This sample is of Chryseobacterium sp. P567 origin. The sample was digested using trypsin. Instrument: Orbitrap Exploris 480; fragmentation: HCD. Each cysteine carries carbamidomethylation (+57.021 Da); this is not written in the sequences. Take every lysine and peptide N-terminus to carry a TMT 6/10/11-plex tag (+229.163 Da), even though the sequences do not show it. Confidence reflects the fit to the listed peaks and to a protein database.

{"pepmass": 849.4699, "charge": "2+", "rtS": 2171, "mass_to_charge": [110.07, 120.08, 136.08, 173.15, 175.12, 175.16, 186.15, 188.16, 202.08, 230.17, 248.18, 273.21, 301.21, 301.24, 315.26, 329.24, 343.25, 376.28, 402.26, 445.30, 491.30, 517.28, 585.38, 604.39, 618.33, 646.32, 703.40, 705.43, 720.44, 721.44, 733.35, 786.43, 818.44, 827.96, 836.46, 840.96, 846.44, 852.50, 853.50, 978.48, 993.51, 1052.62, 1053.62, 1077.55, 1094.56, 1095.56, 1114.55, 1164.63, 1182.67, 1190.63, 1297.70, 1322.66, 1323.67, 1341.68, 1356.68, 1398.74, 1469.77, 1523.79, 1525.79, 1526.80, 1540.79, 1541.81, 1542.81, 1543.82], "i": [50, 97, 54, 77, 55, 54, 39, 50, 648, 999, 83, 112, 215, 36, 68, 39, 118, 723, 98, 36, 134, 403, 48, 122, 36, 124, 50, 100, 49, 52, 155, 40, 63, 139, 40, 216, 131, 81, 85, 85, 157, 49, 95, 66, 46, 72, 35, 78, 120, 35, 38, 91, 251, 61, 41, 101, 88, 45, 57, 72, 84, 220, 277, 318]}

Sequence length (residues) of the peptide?
Residue count: 11.

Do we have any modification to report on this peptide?
No, there is none to report.

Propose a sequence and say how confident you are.
ATDESLFTLDK
Conf.: 0.99
Not ruled out: none

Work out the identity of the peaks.
120.08 = imm(F); 230.17 = tag ion; 273.21 = a1; 301.21 = b1; 376.28 = y1; 402.26 = b2; 491.30 = y2; 517.28 = b3; 604.39 = y3; 618.33 = a4; 646.32 = b4; 705.43 = y4; 733.35 = b5; 818.44 = a6; 840.96 = precursor-NH3^2; 846.44 = b6; 852.50 = y5; 853.50 = y5 13C; 993.51 = b7; 1052.62 = y7; 1094.56 = b8; 1164.63 = y8-NH3; 1322.66 = b10

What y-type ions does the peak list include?
y1, y2, y3, y4, y5 and y7.

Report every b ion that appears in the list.
b1, b2, b3, b4, b5, b6, b7, b8 and b10.